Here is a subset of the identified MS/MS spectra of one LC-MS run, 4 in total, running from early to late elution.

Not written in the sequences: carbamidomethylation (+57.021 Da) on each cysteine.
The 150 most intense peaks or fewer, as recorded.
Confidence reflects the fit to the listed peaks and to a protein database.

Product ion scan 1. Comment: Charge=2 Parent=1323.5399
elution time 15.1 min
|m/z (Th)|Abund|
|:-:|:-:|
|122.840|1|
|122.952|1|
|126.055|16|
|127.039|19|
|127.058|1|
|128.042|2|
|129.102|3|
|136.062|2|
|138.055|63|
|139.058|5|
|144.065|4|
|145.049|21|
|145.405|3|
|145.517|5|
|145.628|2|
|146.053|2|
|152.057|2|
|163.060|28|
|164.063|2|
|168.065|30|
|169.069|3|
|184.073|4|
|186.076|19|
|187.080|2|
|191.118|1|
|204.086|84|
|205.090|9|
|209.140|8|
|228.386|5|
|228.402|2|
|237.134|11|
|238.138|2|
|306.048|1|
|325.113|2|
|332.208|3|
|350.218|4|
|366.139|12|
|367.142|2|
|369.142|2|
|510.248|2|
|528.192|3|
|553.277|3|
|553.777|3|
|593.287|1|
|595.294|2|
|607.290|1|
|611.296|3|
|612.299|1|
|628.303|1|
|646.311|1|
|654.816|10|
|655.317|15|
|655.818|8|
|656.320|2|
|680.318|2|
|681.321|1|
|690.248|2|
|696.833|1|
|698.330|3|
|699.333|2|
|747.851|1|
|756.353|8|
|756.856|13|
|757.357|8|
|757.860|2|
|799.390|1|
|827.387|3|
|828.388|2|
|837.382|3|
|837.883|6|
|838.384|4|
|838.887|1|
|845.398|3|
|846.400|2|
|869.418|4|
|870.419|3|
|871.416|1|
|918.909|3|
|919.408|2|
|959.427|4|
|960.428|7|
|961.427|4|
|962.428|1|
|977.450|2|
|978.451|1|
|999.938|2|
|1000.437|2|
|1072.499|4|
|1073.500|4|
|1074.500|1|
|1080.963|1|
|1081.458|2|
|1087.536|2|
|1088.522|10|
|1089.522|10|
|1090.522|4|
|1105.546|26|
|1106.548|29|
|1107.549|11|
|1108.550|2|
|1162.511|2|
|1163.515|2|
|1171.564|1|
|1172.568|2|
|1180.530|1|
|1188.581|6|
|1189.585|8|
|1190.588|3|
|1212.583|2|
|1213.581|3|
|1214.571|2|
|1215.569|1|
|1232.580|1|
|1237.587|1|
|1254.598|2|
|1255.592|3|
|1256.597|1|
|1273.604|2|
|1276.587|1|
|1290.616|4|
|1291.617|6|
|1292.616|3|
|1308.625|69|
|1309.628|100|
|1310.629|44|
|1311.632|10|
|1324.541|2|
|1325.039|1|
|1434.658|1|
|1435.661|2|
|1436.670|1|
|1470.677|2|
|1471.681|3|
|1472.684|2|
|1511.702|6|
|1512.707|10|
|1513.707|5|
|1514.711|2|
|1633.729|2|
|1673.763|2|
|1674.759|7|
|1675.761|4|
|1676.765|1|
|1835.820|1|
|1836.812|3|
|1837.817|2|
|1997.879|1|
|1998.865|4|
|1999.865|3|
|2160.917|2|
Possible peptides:
1. HVICTSFN(+1540.53)K, probability 0.90
PTMs: an N-glycan of composition HexNAc2Hex7 on N8
Chemical formula: C106H172N16O59S
Monoisotopic mass: 2645.0671 Da
Explained intensity: 69%
Observed mass: 2645.065 Da
Peak annotations: 129.102 [y1-H2O]; 138.055 [oxonium HexNAc fragment]; 139.058 [oxonium HexNAc fragment isotope]; 144.065 [oxonium HexNAc fragment]; 168.065 [oxonium HexNAc-2H2O]; 169.069 [oxonium HexNAc-2H2O isotope]; 186.076 [oxonium HexNAc-H2O]; 187.080 [oxonium HexNAc-H2O isotope]; 204.086 [oxonium HexNAc]; 205.090 [oxonium HexNAc isotope]; 209.140 [a2]; 237.134 [b2]; 238.138 [b2 isotope]; 332.208 [b3-H2O]; 350.218 [b3]; 366.139 [oxonium HexHexNAc]; 367.142 [oxonium HexHexNAc isotope]; 510.248 [b4]; 528.192 [oxonium Hex2HexNAc]; 553.277 [Y0 2+]; 553.777 [Y0 2+ isotope]; 593.287 [b5-H2O]; 611.296 [b5]; 612.299 [b5 isotope]; 654.816 [Y1 2+]; 655.317 [Y1 2+ isotope]; 655.818 [Y1 2+ 2nd isotope]; 656.320 [Y1 2+ 3rd isotope]; 680.318 [b6-H2O]; 681.321 [b6-H2O isotope]; 698.330 [b6]; 699.333 [b6 isotope]; 756.353 [Y2 2+]; 756.856 [Y2 2+ isotope]; 757.357 [Y2 2+ 2nd isotope]; 757.860 [Y2 2+ 3rd isotope]; 827.387 [b7-H2O]; 828.388 [b7-H2O isotope]; 837.382 [Y3 2+]; 845.398 [b7]; 846.400 [b7 isotope]; 869.418 [y7]; 870.419 [y7 isotope]; 871.416 [y7 2nd isotope]; 1105.546 [Y0]; 1106.548 [Y0 isotope]; 1107.549 [Y0 2nd isotope]; 1108.550 [Y0 3rd isotope]; 1308.625 [Y1]; 1309.628 [Y1 isotope]; 1310.629 [Y1 2nd isotope]; 1311.632 [Y1 3rd isotope]; 1511.702 [Y2]; 1512.707 [Y2 isotope]; 1513.707 [Y2 2nd isotope]; 1514.711 [Y2 3rd isotope]; 1673.763 [Y3]; 1835.820 [Y4]

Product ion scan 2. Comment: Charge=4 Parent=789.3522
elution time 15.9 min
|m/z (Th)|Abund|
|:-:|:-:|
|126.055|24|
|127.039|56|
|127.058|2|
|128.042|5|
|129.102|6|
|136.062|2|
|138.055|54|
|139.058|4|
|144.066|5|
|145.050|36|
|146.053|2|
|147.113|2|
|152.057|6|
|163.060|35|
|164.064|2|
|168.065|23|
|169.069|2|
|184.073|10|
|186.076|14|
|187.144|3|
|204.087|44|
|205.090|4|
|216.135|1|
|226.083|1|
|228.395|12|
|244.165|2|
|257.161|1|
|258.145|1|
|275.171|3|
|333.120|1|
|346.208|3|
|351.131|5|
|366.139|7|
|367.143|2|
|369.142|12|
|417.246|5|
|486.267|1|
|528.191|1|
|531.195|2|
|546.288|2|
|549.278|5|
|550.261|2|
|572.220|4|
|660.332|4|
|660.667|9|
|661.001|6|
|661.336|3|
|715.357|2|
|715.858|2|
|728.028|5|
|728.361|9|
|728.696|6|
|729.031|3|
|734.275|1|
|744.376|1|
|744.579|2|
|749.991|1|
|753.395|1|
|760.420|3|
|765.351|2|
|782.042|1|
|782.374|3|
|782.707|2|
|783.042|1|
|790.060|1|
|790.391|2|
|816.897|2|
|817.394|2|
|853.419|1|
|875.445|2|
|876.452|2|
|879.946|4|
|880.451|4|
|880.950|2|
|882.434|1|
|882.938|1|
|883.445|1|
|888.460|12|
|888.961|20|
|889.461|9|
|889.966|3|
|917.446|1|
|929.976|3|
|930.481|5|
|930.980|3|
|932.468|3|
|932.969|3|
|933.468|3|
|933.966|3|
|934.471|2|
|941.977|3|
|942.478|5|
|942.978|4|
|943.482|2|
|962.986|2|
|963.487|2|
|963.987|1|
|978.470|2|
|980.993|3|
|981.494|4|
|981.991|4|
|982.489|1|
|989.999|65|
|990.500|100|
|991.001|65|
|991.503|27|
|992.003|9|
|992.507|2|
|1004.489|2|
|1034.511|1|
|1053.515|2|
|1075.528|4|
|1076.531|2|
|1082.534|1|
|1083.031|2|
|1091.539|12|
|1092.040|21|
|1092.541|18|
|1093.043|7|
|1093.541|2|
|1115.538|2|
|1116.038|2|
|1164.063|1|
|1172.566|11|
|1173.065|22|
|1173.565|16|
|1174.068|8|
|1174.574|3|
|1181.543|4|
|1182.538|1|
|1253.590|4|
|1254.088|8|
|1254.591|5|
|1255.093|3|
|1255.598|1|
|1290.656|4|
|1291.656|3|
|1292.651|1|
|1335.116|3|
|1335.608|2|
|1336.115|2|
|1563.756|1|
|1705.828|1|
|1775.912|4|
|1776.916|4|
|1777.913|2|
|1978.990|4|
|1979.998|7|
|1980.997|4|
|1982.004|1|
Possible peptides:
1. SKGN(+1378.48)VSKAEDTIEAAQK, probability 0.90
PTMs: an N-glycan of composition HexNAc2Hex6 on N4
Chemical formula: C125H212N24O69
Monoisotopic mass: 3153.3818 Da
Explained intensity: 66%
Observed mass: 3153.380 Da
Peak annotations: 129.102 [y1-H2O]; 138.055 [oxonium HexNAc fragment]; 139.058 [oxonium HexNAc fragment isotope]; 144.066 [oxonium HexNAc fragment]; 147.113 [y1]; 168.065 [oxonium HexNAc-2H2O]; 169.069 [oxonium HexNAc-2H2O isotope]; 186.076 [oxonium HexNAc-H2O]; 204.087 [oxonium HexNAc]; 205.090 [oxonium HexNAc isotope]; 216.135 [b2]; 257.161 [y2-H2O]; 275.171 [y2]; 346.208 [y3]; 366.139 [oxonium HexHexNAc]; 367.143 [oxonium HexHexNAc isotope]; 417.246 [y4]; 486.267 [b5]; 528.191 [oxonium Hex2HexNAc]; 546.288 [y5]; 660.332 [Y1 3+]; 660.667 [Y1 3+ isotope]; 661.001 [Y1 3+ 2nd isotope]; 661.336 [Y1 3+ 3rd isotope]; 728.028 [Y2 3+]; 728.361 [Y2 3+ isotope]; 728.696 [Y2 3+ 2nd isotope]; 729.031 [Y2 3+ 3rd isotope]; 760.420 [y7]; 782.042 [Y3 3+]; 782.374 [Y3 3+ isotope]; 782.707 [Y3 3+ 2nd isotope]; 783.042 [Y3 3+ 3rd isotope]; 875.445 [y8]; 876.452 [y8 isotope]; 888.460 [Y0 2+]; 888.961 [Y0 2+ isotope]; 889.461 [Y0 2+ 2nd isotope]; 889.966 [Y0 2+ 3rd isotope]; 989.999 [Y1 2+]; 990.500 [Y1 2+ isotope]; 991.001 [Y1 2+ 2nd isotope]; 991.503 [Y1 2+ 3rd isotope]; 1004.489 [y9]; 1075.528 [y10]; 1076.531 [y10 isotope]; 1091.539 [Y2 2+]; 1092.040 [Y2 2+ isotope]; 1092.541 [Y2 2+ 2nd isotope]; 1093.043 [Y2 2+ 3rd isotope]; 1172.566 [Y3 2+]; 1173.065 [Y3 2+ isotope]; 1173.565 [Y3 2+ 2nd isotope]; 1174.068 [Y3 2+ 3rd isotope]; 1253.590 [Y4 2+]; 1254.088 [Y4 2+ isotope]; 1254.591 [Y4 2+ 2nd isotope]; 1255.093 [Y4 2+ 3rd isotope]; 1290.656 [y12]; 1291.656 [y12 isotope]; 1292.651 [y12 2nd isotope]; 1775.912 [Y0]; 1776.916 [Y0 isotope]; 1777.913 [Y0 2nd isotope]; 1978.990 [Y1]; 1979.998 [Y1 isotope]; 1980.997 [Y1 2nd isotope]; 1982.004 [Y1 3rd isotope]

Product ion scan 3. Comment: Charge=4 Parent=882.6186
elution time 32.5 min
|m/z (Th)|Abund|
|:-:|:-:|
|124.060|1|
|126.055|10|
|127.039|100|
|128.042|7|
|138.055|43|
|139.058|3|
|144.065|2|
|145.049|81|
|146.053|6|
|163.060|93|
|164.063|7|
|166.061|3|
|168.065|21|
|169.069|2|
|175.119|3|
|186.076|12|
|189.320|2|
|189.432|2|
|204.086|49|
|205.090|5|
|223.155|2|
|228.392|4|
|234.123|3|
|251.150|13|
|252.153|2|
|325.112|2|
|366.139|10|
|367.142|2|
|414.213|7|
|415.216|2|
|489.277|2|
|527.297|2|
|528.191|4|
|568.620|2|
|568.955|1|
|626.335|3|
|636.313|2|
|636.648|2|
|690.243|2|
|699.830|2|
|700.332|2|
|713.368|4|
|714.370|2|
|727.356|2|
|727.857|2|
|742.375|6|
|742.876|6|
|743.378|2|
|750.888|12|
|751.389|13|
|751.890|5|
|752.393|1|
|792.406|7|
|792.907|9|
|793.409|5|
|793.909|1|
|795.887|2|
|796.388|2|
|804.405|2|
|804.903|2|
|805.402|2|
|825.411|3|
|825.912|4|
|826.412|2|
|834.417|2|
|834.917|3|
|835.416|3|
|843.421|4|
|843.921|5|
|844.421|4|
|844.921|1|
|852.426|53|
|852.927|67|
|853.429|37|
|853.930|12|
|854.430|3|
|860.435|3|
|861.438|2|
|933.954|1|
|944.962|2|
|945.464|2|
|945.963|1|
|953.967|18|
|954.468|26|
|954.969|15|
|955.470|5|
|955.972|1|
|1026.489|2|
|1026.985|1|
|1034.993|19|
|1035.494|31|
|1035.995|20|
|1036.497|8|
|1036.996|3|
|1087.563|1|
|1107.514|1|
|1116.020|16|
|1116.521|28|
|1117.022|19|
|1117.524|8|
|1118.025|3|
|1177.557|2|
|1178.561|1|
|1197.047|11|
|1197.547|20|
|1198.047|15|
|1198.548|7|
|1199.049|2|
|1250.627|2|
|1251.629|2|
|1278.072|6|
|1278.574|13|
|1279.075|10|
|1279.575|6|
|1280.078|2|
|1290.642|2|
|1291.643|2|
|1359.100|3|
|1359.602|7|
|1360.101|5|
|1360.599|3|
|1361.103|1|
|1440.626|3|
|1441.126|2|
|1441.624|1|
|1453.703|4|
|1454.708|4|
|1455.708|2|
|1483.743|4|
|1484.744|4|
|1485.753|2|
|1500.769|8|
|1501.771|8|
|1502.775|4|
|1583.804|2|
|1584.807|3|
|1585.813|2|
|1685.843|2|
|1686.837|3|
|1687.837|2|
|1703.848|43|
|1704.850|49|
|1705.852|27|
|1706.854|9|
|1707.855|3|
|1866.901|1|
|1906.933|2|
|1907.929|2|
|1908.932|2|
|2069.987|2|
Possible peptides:
1. LHYLN(+2026.69)FSHNSIR, probability 0.90
PTMs: an N-glycan of composition HexNAc2Hex10 on N5
Chemical formula: C144H227N23O78
Monoisotopic mass: 3526.4503 Da
Explained intensity: 61%
Observed mass: 3526.445 Da
Peak annotations: 138.055 [oxonium HexNAc fragment]; 139.058 [oxonium HexNAc fragment isotope]; 144.065 [oxonium HexNAc fragment]; 168.065 [oxonium HexNAc-2H2O]; 169.069 [oxonium HexNAc-2H2O isotope]; 175.119 [y1]; 186.076 [oxonium HexNAc-H2O]; 204.086 [oxonium HexNAc]; 205.090 [oxonium HexNAc isotope]; 223.155 [a2]; 251.150 [b2]; 252.153 [b2 isotope]; 366.139 [oxonium HexHexNAc]; 367.142 [oxonium HexHexNAc isotope]; 414.213 [b3]; 415.216 [b3 isotope]; 489.277 [y4]; 527.297 [b4]; 528.191 [oxonium Hex2HexNAc]; 568.620 [Y1 3+]; 568.955 [Y1 3+ isotope]; 626.335 [y5]; 636.313 [Y2 3+]; 636.648 [Y2 3+ isotope]; 713.368 [y6]; 714.370 [y6 isotope]; 750.888 [Y0 2+]; 751.389 [Y0 2+ isotope]; 751.890 [Y0 2+ 2nd isotope]; 752.393 [Y0 2+ 3rd isotope]; 852.426 [Y1 2+]; 852.927 [Y1 2+ isotope]; 853.429 [Y1 2+ 2nd isotope]; 853.930 [Y1 2+ 3rd isotope]; 860.435 [y7]; 861.438 [y7 isotope]; 953.967 [Y2 2+]; 954.468 [Y2 2+ isotope]; 954.969 [Y2 2+ 2nd isotope]; 955.470 [Y2 2+ 3rd isotope]; 1034.993 [Y3 2+]; 1035.494 [Y3 2+ isotope]; 1035.995 [Y3 2+ 2nd isotope]; 1036.497 [Y3 2+ 3rd isotope]; 1087.563 [y9]; 1116.020 [Y4 2+]; 1116.521 [Y4 2+ isotope]; 1117.022 [Y4 2+ 2nd isotope]; 1117.524 [Y4 2+ 3rd isotope]; 1197.047 [Y5 2+]; 1197.547 [Y5 2+ isotope]; 1198.047 [Y5 2+ 2nd isotope]; 1198.548 [Y5 2+ 3rd isotope]; 1250.627 [y10]; 1251.629 [y10 isotope]; 1500.769 [Y0]; 1501.771 [Y0 isotope]; 1502.775 [Y0 2nd isotope]; 1703.848 [Y1]; 1704.850 [Y1 isotope]; 1705.852 [Y1 2nd isotope]; 1706.854 [Y1 3rd isotope]; 1906.933 [Y2]; 1907.929 [Y2 isotope]; 1908.932 [Y2 2nd isotope]

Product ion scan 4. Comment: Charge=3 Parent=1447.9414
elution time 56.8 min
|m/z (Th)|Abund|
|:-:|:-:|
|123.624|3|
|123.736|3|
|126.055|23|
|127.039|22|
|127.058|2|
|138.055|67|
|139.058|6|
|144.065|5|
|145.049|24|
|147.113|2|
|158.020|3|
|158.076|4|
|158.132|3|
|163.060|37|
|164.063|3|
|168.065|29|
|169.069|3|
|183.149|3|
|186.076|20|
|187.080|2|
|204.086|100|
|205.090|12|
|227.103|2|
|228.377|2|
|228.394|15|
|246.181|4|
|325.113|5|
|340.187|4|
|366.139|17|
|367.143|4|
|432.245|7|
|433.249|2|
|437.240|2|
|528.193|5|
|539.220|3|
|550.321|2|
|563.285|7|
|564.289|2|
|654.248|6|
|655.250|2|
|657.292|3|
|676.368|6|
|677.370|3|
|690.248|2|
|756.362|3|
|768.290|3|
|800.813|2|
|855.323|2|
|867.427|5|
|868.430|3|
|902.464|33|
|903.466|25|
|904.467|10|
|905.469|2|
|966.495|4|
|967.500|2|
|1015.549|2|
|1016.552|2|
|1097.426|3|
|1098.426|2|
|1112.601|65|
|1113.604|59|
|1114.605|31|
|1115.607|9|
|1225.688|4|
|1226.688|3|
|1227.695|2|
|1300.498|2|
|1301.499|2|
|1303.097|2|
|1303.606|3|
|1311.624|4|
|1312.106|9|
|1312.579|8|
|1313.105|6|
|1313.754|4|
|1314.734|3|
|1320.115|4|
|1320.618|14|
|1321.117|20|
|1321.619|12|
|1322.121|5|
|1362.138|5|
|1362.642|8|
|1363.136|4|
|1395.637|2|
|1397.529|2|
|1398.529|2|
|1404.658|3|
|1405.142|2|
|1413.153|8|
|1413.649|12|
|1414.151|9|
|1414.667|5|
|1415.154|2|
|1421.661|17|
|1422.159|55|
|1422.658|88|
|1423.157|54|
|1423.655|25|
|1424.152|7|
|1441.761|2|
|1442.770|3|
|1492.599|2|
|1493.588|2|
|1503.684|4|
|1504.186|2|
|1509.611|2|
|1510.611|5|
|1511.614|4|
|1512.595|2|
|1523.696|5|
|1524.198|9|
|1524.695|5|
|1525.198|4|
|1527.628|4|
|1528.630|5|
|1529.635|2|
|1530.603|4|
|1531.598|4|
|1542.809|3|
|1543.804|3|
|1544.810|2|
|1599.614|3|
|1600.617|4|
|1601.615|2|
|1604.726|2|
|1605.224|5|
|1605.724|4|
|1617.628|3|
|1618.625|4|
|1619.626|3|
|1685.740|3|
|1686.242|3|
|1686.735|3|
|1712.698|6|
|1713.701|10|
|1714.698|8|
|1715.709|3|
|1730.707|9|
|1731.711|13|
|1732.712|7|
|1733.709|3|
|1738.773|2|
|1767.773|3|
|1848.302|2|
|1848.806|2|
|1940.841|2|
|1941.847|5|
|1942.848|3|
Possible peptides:
1. SEANHDNSN(+1702.58)QTESIPLPELMGEVK, probability 0.90
PTMs: an N-glycan of composition HexNAc2Hex8 on N9
Chemical formula: C173H281N33O93S
Monoisotopic mass: 4340.7994 Da
Explained intensity: 62%
Observed mass: 4340.802 Da
Peak annotations: 138.055 [oxonium HexNAc fragment]; 139.058 [oxonium HexNAc fragment isotope]; 144.065 [oxonium HexNAc fragment]; 147.113 [y1]; 168.065 [oxonium HexNAc-2H2O]; 169.069 [oxonium HexNAc-2H2O isotope]; 186.076 [oxonium HexNAc-H2O]; 187.080 [oxonium HexNAc-H2O isotope]; 204.086 [oxonium HexNAc]; 205.090 [oxonium HexNAc isotope]; 227.103 [internal PE]; 246.181 [y2]; 340.187 [internal LPE]; 366.139 [oxonium HexHexNAc]; 367.143 [oxonium HexHexNAc isotope]; 432.245 [y4]; 433.249 [y4 isotope]; 437.240 [internal PLPE]; 528.193 [oxonium Hex2HexNAc]; 539.220 [b5]; 550.321 [internal PLPEL]; 563.285 [y5]; 564.289 [y5 isotope]; 654.248 [b6]; 655.250 [b6 isotope]; 657.292 [internal PELMGE]; 676.368 [y6]; 677.370 [y6 isotope]; 768.290 [b7]; 855.323 [b8]; 902.464 [y8]; 903.466 [y8 isotope]; 904.467 [y8 2nd isotope]; 905.469 [y8 3rd isotope]; 1015.549 [y9]; 1016.552 [y9 isotope]; 1097.426 [b10]; 1098.426 [b10 isotope]; 1112.601 [y10]; 1113.604 [y10 isotope]; 1114.605 [y10 2nd isotope]; 1115.607 [y10 3rd isotope]; 1225.688 [y11]; 1226.688 [y11 isotope]; 1227.695 [y11 2nd isotope]; 1320.115 [Y0 2+]; 1397.529 [b13-NH3]; 1398.529 [b13-NH3 isotope]; 1421.661 [Y1 2+]; 1422.159 [Y1 2+ isotope]; 1422.658 [Y1 2+ 2nd isotope]; 1423.157 [Y1 2+ 3rd isotope]; 1441.761 [y13]; 1442.770 [y13 isotope]; 1509.611 [b14-H2O]; 1510.611 [b14-NH3]; 1511.614 [b14-NH3 isotope]; 1527.628 [b14]; 1528.630 [b14 isotope]; 1529.635 [b14 2nd isotope]; 1542.809 [y14]; 1543.804 [y14 isotope]; 1544.810 [y14 2nd isotope]

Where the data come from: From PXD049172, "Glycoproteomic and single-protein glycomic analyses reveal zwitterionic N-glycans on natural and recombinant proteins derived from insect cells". The study covers Spodoptera frugiperda and Trichoplusia ni. Sf9 cells grown 4 days in plain IPL-41 medium, lysed in urea, reduced, alkylated and trypsin-digested; C18-SPE cleanup, then IP-HILIC (TSK-Amide 80) glycopeptide fractionation; data-dependent nanoLC-ESI-MS/MS on an Orbitrap Exploris 480. Sample conditions: strain: Sf9; material: whole cell lysate; medium: IPL-41 medium without additives; time: 4 days; extract: tryptic glycopeptides, IP-HILIC enriched; fraction: IP-HILIC fraction 37. enzyme=trypsin. Measurements were performed with Orbitrap Exploris 480 as the instrument.